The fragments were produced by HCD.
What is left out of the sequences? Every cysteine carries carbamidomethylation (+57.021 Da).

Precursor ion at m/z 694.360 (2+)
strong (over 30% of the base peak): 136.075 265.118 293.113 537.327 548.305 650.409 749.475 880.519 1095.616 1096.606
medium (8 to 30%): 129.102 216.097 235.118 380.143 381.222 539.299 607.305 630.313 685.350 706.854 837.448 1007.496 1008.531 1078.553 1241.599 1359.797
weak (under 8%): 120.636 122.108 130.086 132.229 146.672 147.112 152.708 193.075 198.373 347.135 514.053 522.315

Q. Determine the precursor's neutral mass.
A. 1386.705 Da, where the mass equals 2 times (m/z − 1.00728).

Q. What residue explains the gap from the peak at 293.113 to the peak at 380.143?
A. The difference is 87.030, which corresponds to serine (S), residue mass 87.032.

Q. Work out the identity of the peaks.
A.
147.112 y1+
381.222 y3+
537.327 y4+
650.409 y5+
749.475 y6+
880.519 y7+
1095.616 y9+
548.305 y9++
293.113 b2+
380.143 b3+
1007.496 b8+
1241.599 b10+
129.102 y1-H2O+
130.086 y1-NH3+
539.299 y9-H2O++
265.118 a2+
685.350 precursor-H2O++
216.097 internal SQ
235.118 internal PH
347.135 internal SQM
136.075 immonium Y

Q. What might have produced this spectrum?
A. YESQMVIRPHK (near certain, 99%)

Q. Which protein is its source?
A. StAR-related lipid transfer protein 7, mitochondrial (STARD7, Q9NQZ5), residues 267 to 277.

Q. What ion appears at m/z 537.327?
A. What appears at m/z 537.327 is y4+, namely the last 4 residues (RPHK), charge 1+.

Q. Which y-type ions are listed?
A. y1, y3, y4, y5, y6, y7 and y9.